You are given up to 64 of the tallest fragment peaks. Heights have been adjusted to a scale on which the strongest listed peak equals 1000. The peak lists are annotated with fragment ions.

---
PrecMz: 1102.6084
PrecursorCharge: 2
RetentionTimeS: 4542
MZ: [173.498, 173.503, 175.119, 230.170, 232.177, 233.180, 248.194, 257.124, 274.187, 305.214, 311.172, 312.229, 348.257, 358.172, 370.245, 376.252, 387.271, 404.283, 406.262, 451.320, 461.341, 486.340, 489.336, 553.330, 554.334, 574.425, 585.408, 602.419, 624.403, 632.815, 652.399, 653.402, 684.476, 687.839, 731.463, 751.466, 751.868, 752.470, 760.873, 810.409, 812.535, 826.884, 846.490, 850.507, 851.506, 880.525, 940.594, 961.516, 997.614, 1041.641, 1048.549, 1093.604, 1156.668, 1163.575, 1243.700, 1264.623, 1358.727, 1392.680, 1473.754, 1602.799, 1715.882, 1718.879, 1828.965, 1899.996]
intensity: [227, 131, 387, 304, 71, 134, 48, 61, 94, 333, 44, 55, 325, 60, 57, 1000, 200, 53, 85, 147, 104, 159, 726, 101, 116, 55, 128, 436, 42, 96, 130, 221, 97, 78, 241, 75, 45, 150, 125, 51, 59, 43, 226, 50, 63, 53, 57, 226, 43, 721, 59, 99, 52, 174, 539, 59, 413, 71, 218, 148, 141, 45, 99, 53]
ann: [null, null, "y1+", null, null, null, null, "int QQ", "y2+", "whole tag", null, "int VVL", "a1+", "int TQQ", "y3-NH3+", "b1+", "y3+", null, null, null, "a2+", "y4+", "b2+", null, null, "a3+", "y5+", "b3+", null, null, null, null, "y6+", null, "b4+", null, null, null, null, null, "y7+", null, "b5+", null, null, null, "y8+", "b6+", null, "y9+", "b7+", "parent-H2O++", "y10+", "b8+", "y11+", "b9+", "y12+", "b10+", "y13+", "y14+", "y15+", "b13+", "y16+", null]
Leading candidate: (tmtpro)-ALLEDDSDTQQVVVLVR (confidence 0.99)
Modifications: a TMTpro tag on the N-terminus
Theoretical neutral mass: 2203.2021 Da
Error: +0.1 ppm
Order taken from the database: none

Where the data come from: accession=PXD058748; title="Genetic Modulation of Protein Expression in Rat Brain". The sample under study is from Rattus norvegicus. The sample: material: whole brain. Proteins were digested with trypsin. Instrument = Orbitrap Fusion; fragmentation = HCD.